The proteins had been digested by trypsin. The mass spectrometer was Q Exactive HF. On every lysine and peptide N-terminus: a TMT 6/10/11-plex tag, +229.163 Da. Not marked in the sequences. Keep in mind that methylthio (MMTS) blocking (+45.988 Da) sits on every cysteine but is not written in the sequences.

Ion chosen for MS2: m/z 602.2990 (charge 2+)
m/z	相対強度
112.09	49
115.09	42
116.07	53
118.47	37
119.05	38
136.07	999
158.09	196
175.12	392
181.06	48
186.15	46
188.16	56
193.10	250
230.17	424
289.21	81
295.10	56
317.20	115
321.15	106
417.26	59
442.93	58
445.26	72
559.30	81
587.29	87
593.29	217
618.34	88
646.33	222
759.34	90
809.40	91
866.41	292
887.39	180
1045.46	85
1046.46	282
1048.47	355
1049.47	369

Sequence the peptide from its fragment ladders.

Neutral precursor mass: 1202.583 Da, from m/z 602.2990 at charge 2+.

Reading from the C-terminal end, the y series starts at water plus a proton (19.018):
y1 175.12: +156.10 = R
y? 759.34: +584.22 = unidentified residues
y? 887.39: +128.05 = Q
Last y ion to whole peptide (MH+): 316.20 = S with the terminal +229.16

The b series is read from the N-terminus and starts from a proton (1.007):
b1 317.20: +316.19 = S with the terminal +229.16
b2 445.26: +128.06 = Q
b? 559.30: +114.04 = a gap consistent with N, or G + G
b? 646.33: +87.03 = S
b? 809.40: +163.07 = Y
b? 866.41: +57.01 = G
Going from the last b ion to the whole peptide (MH+ minus water): 319.17 = possibly R + Y

Given the precursor mass, the b ion at 866.41 and the y ion at 175.12 break bonds that are 163.07 apart: Y

The steps fix SQ<114.04>SYGYR, where a mass stands for residues that they leave open.

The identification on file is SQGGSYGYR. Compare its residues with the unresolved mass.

GG accounts for the 114.04 gap (calc. 114.043).
The whole peptide comes to 1202.588 Da, against 1202.583 measured.

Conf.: 0.99
Interpreted peaks: {"Y immonium": 136.07, "tag ion": 230.17, "y1": 175.12, "b7": 866.41, "b5": 646.33, "precursor-H2O++": 593.29, "y1-NH3": 158.09, "y8": 887.39, "b1": 317.20, "y2-NH3": 321.15, "b6": 809.40, "y7": 759.34, "a5": 618.34, "a1": 289.21, "b4": 559.30, "b2": 445.26, "a2": 417.26, "R-NH3 immonium": 112.09}